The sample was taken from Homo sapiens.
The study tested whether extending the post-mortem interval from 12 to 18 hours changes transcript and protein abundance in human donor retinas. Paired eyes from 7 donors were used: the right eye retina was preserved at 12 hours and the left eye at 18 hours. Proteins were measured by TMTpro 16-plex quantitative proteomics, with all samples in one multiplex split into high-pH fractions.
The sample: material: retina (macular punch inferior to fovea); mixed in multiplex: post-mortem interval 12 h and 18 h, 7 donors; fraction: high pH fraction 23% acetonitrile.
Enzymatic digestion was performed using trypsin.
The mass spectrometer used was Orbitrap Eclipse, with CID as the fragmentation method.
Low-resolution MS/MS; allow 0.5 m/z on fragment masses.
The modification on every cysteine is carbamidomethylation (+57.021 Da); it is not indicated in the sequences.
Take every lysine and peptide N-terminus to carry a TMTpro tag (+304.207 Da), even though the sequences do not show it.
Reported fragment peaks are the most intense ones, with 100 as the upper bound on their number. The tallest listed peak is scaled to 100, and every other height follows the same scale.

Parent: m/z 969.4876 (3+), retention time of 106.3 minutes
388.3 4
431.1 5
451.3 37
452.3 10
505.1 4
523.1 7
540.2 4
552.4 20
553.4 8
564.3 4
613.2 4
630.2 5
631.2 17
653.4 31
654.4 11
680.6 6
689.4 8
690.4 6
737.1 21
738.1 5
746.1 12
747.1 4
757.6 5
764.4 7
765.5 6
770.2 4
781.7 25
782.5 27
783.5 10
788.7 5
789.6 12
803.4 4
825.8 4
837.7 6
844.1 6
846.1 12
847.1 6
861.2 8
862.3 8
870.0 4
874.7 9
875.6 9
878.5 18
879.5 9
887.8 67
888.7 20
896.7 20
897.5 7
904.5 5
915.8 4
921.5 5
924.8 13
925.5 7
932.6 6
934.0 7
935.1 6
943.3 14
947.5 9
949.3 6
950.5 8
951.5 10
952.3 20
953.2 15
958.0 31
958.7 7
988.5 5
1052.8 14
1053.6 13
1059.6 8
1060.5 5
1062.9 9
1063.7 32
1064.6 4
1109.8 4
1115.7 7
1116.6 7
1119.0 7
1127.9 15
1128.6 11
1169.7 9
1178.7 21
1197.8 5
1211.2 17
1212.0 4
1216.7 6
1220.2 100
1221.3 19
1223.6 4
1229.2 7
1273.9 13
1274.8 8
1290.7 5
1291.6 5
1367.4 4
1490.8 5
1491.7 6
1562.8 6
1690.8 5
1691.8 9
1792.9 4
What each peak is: 451.3 is y1, 552.4 is y2, 653.4 is y3, 782.5 is y4, 1115.7 is y6, 1216.7 is y7, 878.5 is b5, 1290.7 is b9, 689.4 is b10(2+), 1490.8 is b11, 746.1 is b11(2+), 781.7 is b12(2+), 1690.8 is b13, 846.1 is b13(2+), 896.7 is b14(2+), 1062.9 is b16(2+), 1127.9 is b17(2+), 764.4 is y4-H2O, 950.5 is y5-H2O, 951.5 is y5-NH3, 947.5 is b6-H2O, 737.1 is b11-H2O(2+), 887.8 is b14-H2O(2+), 452.3 is y1 iso1, 553.4 is y2 iso1, 654.4 is y3 iso1, 783.5 is y4 iso1, 879.5 is b5 iso1, 1491.7 is b11 iso1
First choice: EEEGESPLDSLAETFWETTK
Confidence: strong, 90%
Formula: C116[13C]14H198N24[15N]4O46 | Calculated mass: 2905.4366 Da | Error: +1.5 ppm | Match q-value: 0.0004 | Organism: Homo sapiens | Residues the ladder does not order: E1-E5, S6-D9, F15-W16